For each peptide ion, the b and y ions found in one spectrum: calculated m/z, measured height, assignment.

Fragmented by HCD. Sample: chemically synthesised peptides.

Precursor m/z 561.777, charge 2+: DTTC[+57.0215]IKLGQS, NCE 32
106.050 22 y1
217.082 62 b2
234.108 6 y2
291.130 6 y3
318.130 3 b3
403.215 9 y7++
404.214 12 y4
445.226 10 b8++
453.739 15 y8++
478.160 10 b4
504.263 3 y9++
532.309 100 y5
591.244 7 b5
645.393 96 y6
805.424 73 y7
832.423 6 b7
889.445 16 b8
906.471 45 y8
1017.503 4 b9

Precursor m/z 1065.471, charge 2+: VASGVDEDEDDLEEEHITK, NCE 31
147.113 14 y1
171.113 46 b2
248.160 52 y2
258.145 18 b3
315.166 71 b4
361.245 31 y3
414.235 22 b5
498.303 84 y4
529.262 15 b6
627.346 40 y5
658.304 5 b7
736.823 5 y12++
756.389 51 y6
773.331 5 b8
801.344 12 y13++
858.858 27 y14++
885.431 50 y7
902.374 3 b9
908.392 9 y15++
936.903 17 y16++
980.419 42 y17++
998.515 54 y8
1015.937 18 y18++
1113.542 53 y9
1132.428 6 b11
1228.569 62 y10
1357.612 56 y11
1472.639 79 y12
1601.681 46 y13
1716.708 100 y14
1769.698 4 b16
1815.777 8 y15
1872.798 7 y16
1959.830 9 y17

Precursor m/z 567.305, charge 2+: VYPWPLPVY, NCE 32
182.081 100 y1
263.139 26 b2
281.150 12 y2
360.192 4 b3
378.202 59 y3
546.271 6 b4
588.339 20 y5
643.324 10 b5
756.408 35 b6
774.419 6 y6
853.461 5 b7
871.471 9 y7
952.529 11 b8

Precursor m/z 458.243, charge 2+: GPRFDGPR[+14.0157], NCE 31
155.081 1 b2
189.135 4 y1
311.183 2 b3
343.209 23 y3
458.236 100 y4
573.278 19 b5
605.304 5 y5
630.299 4 b6
727.352 1 b7

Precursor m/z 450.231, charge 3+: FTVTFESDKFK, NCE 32
147.113 19 y1
249.123 100 b2
294.181 32 y2
312.671 9 y5++
348.192 3 b3
377.193 3 y6++
422.276 43 y3
449.239 6 b4
450.727 35 y7++
501.251 53 y8++
537.303 18 y4
550.785 12 y9++
601.309 4 y10++
624.335 82 y5
753.378 90 y6
900.446 71 y7
1001.494 75 y8

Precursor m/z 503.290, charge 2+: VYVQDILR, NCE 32
175.119 9 y1
263.139 41 b2
288.203 8 y2
322.690 1 y5++
362.207 2 b3
372.224 3 y6++
401.287 14 y3
490.266 3 b4
516.314 22 y4
644.373 59 y5
743.441 100 y6
906.504 29 y7

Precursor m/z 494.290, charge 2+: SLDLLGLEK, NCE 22
147.113 2 y1
201.123 43 b2
276.155 2 y2
316.150 18 b3
389.239 1 y3
429.234 7 b4
446.261 18 y4
450.774 4 y8++
542.318 3 b5
559.345 17 y5
672.429 14 y6
787.456 100 y7
900.540 1 y8

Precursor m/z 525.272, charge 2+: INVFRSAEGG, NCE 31
133.061 32 y2
228.134 97 b2
262.103 4 y3
327.203 11 b3
411.709 4 y8++
459.246 5 b8++
576.274 21 y6
717.404 3 b6
723.342 84 y7
788.441 17 b7
822.410 100 y8
917.484 24 b8
936.453 45 y9

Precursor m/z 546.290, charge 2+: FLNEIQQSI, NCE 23
132.102 59 y1
219.134 100 y2
261.160 27 b2
347.193 27 y3
475.251 47 y4
504.245 57 b4
617.329 68 b5
745.388 37 b6
873.446 35 b7
960.479 39 b8

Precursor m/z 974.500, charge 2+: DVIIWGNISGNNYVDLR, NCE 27
175.119 8 y1
215.103 32 b2
288.203 23 y2
328.187 89 b3
403.230 23 y3
441.271 44 b4
502.298 7 y4
627.350 13 b5
684.372 5 b6
754.368 35 y13++
798.414 6 b7
810.910 14 y14++
867.452 8 y15++
911.499 14 b8
950.469 31 y8
1037.501 84 y9
1150.585 19 y10
1264.628 24 y11
1321.650 100 y12
1507.729 70 y13
1620.813 9 y14

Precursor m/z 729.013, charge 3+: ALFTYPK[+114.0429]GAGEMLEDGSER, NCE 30
175.119 3 y1
185.128 17 b2
304.162 1 y2
332.197 5 b3
391.194 1 y3
433.245 4 b4
448.215 17 y4
468.253 5 b7++
563.242 14 y5
596.308 2 b5
692.285 24 y6
746.838 6 y13++
795.365 100 y14++
805.369 16 y7
876.896 18 y15++
927.420 2 y16++
936.409 9 y8
1000.955 2 y17++
1122.473 6 y10
1193.510 2 y11
1250.532 11 y12
1589.722 2 y14

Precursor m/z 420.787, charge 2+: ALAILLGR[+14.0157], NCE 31
185.128 66 b2
189.135 9 y1
236.666 1 y4++
246.156 12 y2
256.166 33 b3
359.240 31 y3
369.250 6 b4
472.324 71 y4
482.334 1 b5
585.408 41 y5
656.445 100 y6
769.529 1 y7